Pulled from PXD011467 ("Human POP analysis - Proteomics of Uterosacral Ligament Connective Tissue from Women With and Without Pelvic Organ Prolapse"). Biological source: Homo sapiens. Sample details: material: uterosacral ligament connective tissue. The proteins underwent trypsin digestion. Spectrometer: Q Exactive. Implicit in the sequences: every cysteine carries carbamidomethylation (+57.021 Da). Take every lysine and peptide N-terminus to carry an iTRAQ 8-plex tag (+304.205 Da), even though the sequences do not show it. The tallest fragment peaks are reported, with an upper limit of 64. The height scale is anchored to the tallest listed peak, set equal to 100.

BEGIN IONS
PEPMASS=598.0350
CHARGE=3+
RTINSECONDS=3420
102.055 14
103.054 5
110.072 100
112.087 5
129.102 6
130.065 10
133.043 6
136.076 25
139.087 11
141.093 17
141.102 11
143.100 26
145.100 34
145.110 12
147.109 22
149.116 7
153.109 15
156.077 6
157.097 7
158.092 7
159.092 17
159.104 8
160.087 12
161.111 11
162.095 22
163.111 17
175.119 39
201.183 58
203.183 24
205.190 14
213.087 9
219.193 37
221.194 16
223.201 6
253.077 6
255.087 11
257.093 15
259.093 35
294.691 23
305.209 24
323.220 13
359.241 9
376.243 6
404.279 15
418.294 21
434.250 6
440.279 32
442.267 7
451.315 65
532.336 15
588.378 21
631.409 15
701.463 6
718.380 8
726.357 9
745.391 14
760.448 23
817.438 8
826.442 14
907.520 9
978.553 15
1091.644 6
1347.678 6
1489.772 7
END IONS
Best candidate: LNVEFALIHK
Est. probability: 99%
Formula: C70[13C]14H138N20[15N]2O20; Error: -2.0 ppm; Explained intensity: 32%; Neutral mass: 1791.083 Da; Residues whose order the peaks leave open: none
Explained peaks:
| m/z | ion |
|---|---|
| 110.07 | imm(H) |
| 451.32 | y(1) |
| 305.21 | whole tag |
| 294.69 | y(2)++ |
| 760.45 | b(4) |
| 588.38 | y(2) |
| 418.29 | b(1) |
| 978.55 | b(6) |
| 532.34 | b(2) |
| 631.41 | b(3) |
| 102.06 | imm(E) |
| 907.52 | b(5) |
| 1091.64 | b(7) |
| 701.46 | y(3) |